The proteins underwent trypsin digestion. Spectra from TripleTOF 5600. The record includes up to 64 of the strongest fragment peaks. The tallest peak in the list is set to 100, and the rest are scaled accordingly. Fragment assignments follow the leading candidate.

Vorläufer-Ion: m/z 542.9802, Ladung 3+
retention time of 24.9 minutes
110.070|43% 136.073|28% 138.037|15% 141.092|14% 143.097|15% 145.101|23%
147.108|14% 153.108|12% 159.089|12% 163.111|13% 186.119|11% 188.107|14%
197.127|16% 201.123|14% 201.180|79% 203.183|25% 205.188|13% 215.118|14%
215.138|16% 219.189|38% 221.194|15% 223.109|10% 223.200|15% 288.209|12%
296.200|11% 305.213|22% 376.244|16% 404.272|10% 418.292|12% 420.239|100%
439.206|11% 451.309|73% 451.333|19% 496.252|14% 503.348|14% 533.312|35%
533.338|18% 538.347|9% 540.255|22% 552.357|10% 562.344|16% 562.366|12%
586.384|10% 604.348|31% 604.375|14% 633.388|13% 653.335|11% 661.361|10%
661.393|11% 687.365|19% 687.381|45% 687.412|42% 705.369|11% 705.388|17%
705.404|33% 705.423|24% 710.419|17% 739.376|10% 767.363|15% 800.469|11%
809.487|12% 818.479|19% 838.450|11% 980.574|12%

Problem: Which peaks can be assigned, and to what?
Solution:
y3: 710.419
y4: 809.487
y8++: 604.375
b1: 420.239
b4: 705.404
y2-NH3: 562.344
intact tag: 305.213

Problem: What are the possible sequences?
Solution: (itraq8)-DIATIVMQK(itraq8)
Estimated probability: 95%